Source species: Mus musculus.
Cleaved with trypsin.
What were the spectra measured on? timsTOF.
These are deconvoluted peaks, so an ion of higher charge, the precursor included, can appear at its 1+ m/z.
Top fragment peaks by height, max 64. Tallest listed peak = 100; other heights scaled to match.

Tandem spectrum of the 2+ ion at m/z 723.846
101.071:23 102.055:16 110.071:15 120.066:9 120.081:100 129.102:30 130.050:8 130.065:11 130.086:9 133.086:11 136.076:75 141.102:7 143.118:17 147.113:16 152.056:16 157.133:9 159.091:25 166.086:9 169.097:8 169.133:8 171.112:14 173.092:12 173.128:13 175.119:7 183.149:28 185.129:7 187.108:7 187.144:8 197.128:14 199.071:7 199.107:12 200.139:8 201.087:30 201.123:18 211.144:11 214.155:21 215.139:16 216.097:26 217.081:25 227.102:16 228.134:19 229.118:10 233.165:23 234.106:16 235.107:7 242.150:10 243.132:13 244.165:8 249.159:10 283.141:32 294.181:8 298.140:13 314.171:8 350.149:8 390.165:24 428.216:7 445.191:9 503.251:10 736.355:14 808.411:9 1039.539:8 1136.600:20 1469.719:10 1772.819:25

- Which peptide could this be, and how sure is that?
  AELNPWPEYINT [99%]

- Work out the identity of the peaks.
  102.055 is y1-H2O; 120.066 is y1; 136.076 is immonium Y; 159.091 is immonium W; 173.092 is a2; 201.087 is b2; 216.097 is y2-H2O; 217.081 is y2-NH3; 234.106 is y2; 314.171 is b3; 390.165 is internal PEY; 428.216 is b4; 503.251 is internal PEYI; 736.355 is y6; 808.411 is b7

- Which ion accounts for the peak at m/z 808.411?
  m/z 808.411 corresponds to b7, i.e. the first 7 residues (AELNPWP), charge 1+.

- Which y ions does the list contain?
  y1, y2 and y6.

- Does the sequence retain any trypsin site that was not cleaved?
  No site was missed.

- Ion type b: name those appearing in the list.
  b2, b3, b4 and b7.